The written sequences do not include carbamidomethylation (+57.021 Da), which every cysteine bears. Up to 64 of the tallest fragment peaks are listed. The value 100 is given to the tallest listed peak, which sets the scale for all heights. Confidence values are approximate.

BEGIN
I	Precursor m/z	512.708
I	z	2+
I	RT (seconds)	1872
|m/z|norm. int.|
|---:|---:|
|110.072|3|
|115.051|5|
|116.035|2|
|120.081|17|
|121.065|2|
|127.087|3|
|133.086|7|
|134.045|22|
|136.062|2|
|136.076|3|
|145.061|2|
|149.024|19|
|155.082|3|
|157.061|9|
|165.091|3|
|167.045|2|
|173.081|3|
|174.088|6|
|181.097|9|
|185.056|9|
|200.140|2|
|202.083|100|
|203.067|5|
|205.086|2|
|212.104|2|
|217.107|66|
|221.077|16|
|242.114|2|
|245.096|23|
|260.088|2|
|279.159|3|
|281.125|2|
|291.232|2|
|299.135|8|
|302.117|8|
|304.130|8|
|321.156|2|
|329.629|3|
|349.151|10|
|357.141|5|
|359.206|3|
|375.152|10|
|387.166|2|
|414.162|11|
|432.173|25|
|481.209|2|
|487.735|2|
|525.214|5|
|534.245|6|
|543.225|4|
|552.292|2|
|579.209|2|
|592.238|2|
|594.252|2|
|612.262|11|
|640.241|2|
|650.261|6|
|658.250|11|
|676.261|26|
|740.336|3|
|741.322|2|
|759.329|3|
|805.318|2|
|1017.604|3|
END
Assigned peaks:
y1 +D 134.045
y2 +S 221.077
y4 +PG 375.152
y5 +G 432.173
y6 +M[+15.9949] 579.209
y7 +P 676.261
b2 +SN 202.083
b3 +F 349.151
b6 +PM[+15.9949]G 650.261
y1-H2O 116.035
y2-H2O 203.067
y3-H2O 260.088
y4-H2O 357.141
y5-H2O 414.162
y7-CH4SO 612.262
y7-H2O 658.250
y8-CH4SO 759.329
y8-H2O 805.318
b2-NH3 185.056
b8-CH4SO 740.336
a2 174.088
a3 321.156
int GP-CO 127.087
int GS 145.061
int GP 155.082
int GPG 212.104
int PGS 242.114
int PM[+15.9949] 245.096
int GPGS 299.135
int PM[+15.9949]G 302.117
int PM[+15.9949]GPGS 543.225
imm F 120.081
Best match: SNFPM[+15.9949]GPGSD
Confidence: confident
PTMs: oxidation on M5; Monoisotopic mass: 1023.3968 Da; Intensity explained: 66%; Precursor neutral mass: 1023.401 Da

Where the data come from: Sample source (organism): Homo sapiens. Sample details: strain: SH-SY5Y; material: cells; genotype: tetracycline-inducible TrkA expression, induced; treatment: NGF, unstimulated control (SILAC mix); method: Q Exactive, triple SILAC labelling; extract: phosphopeptides, SCX fractionation and TiO2 enrichment; silac time points: 0, 10, 45 min; fraction: SCX S03_S04_S05_S06. Fragment ions were generated by HCD.